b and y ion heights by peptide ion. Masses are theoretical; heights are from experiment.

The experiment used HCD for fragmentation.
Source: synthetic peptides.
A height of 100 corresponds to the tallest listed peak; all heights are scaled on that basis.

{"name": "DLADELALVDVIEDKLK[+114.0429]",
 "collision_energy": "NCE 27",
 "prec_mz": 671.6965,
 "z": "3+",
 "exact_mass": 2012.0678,
 "MZ": [229.1183, 261.1557, 300.1554, 373.7058, 374.2398, 415.1823, 430.2478, 479.7820, 502.3347, 537.2955, 544.2249, 586.8297, 617.3617, 643.3718, 657.3090, 678.8903, 728.3461, 735.4323, 746.4043, 799.9536, 841.4302, 857.4671, 859.4883, 892.9857, 940.4986, 958.5568, 1055.5255, 1073.5837, 1154.5940, 1172.6521, 1285.7362, 1356.7733],
 "rel_int": [100, 35, 25, 1, 13, 10, 13, 3, 13, 2, 12, 6, 42, 7, 12, 13, 30, 15, 99, 10, 29, 24, 89, 77, 15, 22, 18, 75, 7, 35, 17, 8],
 "ann": ["b2", "y1", "b3", "y5++", "y2", "b4", "y6++", "y7++", "y3", "y8++", "b5", "y9++", "y4", "y10++", "b6", "y11++", "b7", "y12++", "y5", "y13++", "b8", "y14++", "y6", "y15++", "b9", "y7", "b10", "y8", "b11", "y9", "y10", "y11"]}

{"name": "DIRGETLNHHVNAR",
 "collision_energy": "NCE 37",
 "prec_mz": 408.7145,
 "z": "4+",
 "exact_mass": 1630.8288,
 "MZ": [175.1190, 193.1133, 221.6241, 246.1561, 298.6668, 360.1990, 367.1963, 385.2194, 424.2177, 442.2408, 459.2674, 462.9006, 468.5799, 480.7597, 531.2836, 571.2834, 596.3263, 672.3311, 702.3661, 733.3853, 785.4152, 847.4282, 899.4581, 1036.5171],
 "rel_int": [25, 2, 1, 10, 44, 46, 28, 10, 13, 12, 87, 3, 3, 4, 2, 32, 100, 19, 1, 10, 3, 5, 4, 2],
 "ann": ["y1", "b3++", "b4++", "y2", "y5++", "y3", "y6++", "b3", "y7++", "b4", "y4", "b12+++", "y12+++", "y8++", "y9++", "b5", "y5", "b6", "y12++", "y6", "b7", "y7", "b8", "b9"]}

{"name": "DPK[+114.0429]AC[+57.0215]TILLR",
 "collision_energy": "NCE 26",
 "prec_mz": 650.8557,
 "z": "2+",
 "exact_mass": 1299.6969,
 "MZ": [175.1190, 213.0870, 288.2030, 401.2871, 455.2249, 514.3712, 526.2620, 544.8159, 593.3423, 615.4188, 686.2927, 775.4495, 846.4866, 900.4244, 1013.5084, 1088.6245, 1126.5925],
 "rel_int": [8, 2, 4, 8, 27, 3, 11, 27, 100, 4, 4, 27, 43, 4, 4, 6, 5],
 "ann": ["y1", "b2", "y2", "y3", "b3", "y4", "b4", "y8++", "y9++", "y5", "b5", "y6", "y7", "b7", "b8", "y8", "b9"]}

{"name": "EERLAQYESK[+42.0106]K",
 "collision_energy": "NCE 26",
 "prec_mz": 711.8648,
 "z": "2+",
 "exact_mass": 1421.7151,
 "MZ": [147.1128, 317.2183, 404.2504, 415.1936, 510.2433, 528.2776, 533.2930, 582.8222, 599.3148, 638.8120, 647.3435, 696.3563, 727.3734, 824.4149, 890.4366, 895.4520, 1008.5360, 1019.4792, 1106.5112, 1276.6168],
 "rel_int": [29, 29, 53, 9, 4, 4, 16, 31, 13, 6, 100, 23, 30, 10, 21, 10, 10, 58, 28, 55],
 "ann": ["y1", "y2", "y3", "b3", "b8++", "b4", "y4", "y9++", "b5", "b10++", "y10++", "y5", "b6", "y6", "b7", "y7", "y8", "b8", "b9", "b10"]}

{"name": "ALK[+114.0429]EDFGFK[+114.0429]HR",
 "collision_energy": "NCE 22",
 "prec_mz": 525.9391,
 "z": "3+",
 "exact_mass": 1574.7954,
 "MZ": [175.1190, 185.1284, 277.6615, 312.1779, 351.1957, 379.7065, 427.2664, 453.2407, 510.7541, 554.3157, 556.3090, 575.2755, 632.8196, 671.3359, 696.3444, 752.8864, 758.4056, 818.4043, 875.4258, 905.4741],
 "rel_int": [3, 11, 2, 4, 3, 5, 12, 30, 6, 5, 1, 31, 1, 9, 100, 6, 3, 1, 2, 1],
 "ann": ["y1", "b2", "y3++", "y2", "y4++", "y5++", "b3", "y6++", "y7++", "y3", "b4", "y8++", "b9++", "b5", "y9++", "y10++", "y5", "b6", "b7", "y6"]}

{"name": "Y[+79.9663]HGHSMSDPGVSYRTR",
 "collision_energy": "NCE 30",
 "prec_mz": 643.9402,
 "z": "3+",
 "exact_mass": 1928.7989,
 "MZ": [381.0959, 438.1173, 468.2565, 498.1575, 575.1762, 595.3311, 634.8062, 678.3223, 682.3631, 746.8517, 775.3624, 935.5057, 995.3077],
 "rel_int": [10, 2, 100, 1, 3, 2, 7, 4, 1, 4, 12, 3, 26],
 "ann": ["b2", "b3", "y8++", "b8++", "b4", "y4", "y11++", "y12++", "y5", "y13++", "y14++", "y8", "b8"]}

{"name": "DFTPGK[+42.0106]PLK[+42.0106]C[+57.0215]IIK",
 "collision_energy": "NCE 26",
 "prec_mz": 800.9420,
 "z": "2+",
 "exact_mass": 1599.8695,
 "MZ": [147.1128, 260.1969, 263.1026, 364.1503, 533.3116, 542.3334, 619.3705, 669.8943, 688.3301, 703.4171, 913.5540, 1083.6594, 1140.6809, 1237.7336],
 "rel_int": [2, 1, 9, 5, 2, 3, 100, 15, 4, 2, 42, 2, 4, 19],
 "ann": ["y1", "y2", "b2", "b3", "y4", "y8++", "y10++", "y11++", "b6", "y5", "y7", "y8", "y9", "y10"]}